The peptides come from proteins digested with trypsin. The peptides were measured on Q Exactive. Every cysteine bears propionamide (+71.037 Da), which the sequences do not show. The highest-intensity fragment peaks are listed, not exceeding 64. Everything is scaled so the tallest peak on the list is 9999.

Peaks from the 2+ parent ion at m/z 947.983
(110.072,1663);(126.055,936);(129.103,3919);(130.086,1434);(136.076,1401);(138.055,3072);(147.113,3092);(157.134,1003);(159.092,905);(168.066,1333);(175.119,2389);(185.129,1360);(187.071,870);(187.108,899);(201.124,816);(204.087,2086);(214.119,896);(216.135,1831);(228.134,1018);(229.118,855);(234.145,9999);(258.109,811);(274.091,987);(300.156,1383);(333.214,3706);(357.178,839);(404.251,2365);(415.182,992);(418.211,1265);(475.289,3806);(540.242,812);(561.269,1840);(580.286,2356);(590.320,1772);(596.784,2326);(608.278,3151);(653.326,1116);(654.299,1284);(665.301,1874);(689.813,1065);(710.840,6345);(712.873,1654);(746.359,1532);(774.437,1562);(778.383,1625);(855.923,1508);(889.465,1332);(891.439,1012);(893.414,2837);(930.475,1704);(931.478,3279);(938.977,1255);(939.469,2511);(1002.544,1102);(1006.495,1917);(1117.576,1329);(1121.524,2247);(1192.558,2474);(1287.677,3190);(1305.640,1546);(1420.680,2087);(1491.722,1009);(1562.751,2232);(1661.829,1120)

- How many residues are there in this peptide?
  Its length is 19 residues.

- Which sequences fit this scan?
  LAGDNHGLDIDALDAAVSK
Conf.: secure, 99%

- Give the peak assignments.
  y(2) (234.145) | b(14)++ (710.840) | y(1)-H2O (129.103) | y(5) (475.289) | y(3) (333.214) | y(13) (1287.677) | b(6) (608.278) | y(1) (147.113) | b(9) (893.414) | precursor-NH3++ (939.469) | b(12) (1192.558) | y(4) (404.251) | a(6) (580.286) | b(12)++ (596.784) | b(11) (1121.524) | b(16) (1562.751) | b(14) (1420.680) | b(10) (1006.495) | b(7) (665.301) | b(11)++ (561.269) | y(2)-H2O (216.135) | y(6) (590.320) | imm H (110.072) | y(14)++ (712.873) | b(8) (778.383) | y(8) (774.437) | b(13) (1305.640) | b(15)++ (746.359) | y(17)++ (855.923) | y(1)-NH3 (130.086) | int(IDA) (300.156) | b(2) (185.129) | y(9) (889.465) | y(11) (1117.576) | precursor-H2O++ (938.977) | b(17) (1661.829) | b(13)++ (653.326) | y(10) (1002.544) | y(18)++ (891.439) | b(15) (1491.722) | a(2) (157.134) | int(DIDA) (415.182) | int(VS) (187.108) | int(DA) (187.071) | int(LD) (229.118) | b(4) (357.178) | int(LD-CO) (201.124) | int(DAA) (258.109)

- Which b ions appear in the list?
  b2, b4, b6, b7, b8, b9, b10, b11, b12, b13, b14, b15, b16 and b17.

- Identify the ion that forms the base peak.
  At m/z 234.145: y(2), corresponding to the last 2 residues (SK), charge 1+.

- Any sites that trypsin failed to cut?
  It has none.